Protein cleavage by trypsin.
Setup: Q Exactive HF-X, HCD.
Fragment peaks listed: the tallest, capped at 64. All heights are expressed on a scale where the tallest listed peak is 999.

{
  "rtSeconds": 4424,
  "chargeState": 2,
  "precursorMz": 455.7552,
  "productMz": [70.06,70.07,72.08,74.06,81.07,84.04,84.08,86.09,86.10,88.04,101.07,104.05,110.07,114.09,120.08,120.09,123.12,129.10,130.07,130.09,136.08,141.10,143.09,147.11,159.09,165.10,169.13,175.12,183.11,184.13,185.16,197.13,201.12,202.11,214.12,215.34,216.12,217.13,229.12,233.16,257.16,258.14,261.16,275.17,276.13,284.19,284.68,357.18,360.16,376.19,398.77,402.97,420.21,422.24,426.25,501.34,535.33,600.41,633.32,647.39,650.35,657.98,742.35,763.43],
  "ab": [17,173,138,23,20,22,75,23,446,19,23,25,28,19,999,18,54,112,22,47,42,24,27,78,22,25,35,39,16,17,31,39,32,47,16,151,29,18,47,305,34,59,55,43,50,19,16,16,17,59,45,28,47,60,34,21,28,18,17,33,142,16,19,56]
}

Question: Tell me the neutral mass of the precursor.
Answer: The neutral mass is 909.496 Da, from (m/z − 1.00728) × 2.

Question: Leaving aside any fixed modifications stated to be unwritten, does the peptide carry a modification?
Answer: No, none.

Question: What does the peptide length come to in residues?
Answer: 7 residues in total.

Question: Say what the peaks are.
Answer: imm(Q-NH3) 84.04; imm(K-NH3) 84.08; imm(L/I) 86.10; imm(D) 88.04; imm(Q) 101.07; imm(F) 120.08; y1-H2O 129.10; y1-NH3 130.09; y1 147.11; internal-LD-CO 201.12; internal-LD 229.12; a2 233.16; y2-H2O 257.16; y2-NH3 258.14; b2 261.16; y2 275.17; internal-FQ 276.13; b3 376.19; y3 422.24; y4 535.33; y5-NH3 633.32; y5 650.35; y6 763.43

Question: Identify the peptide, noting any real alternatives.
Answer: FLDLFQK
How sure: firm, 99%

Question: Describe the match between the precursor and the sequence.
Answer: We calculate m/z 455.7553, so the error is -0.2 ppm.

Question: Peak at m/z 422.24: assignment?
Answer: m/z 422.24 is assigned as y3, that is, the last 3 residues (FQK), charge 1+.

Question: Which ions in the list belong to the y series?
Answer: y1, y2, y3, y4, y5 and y6.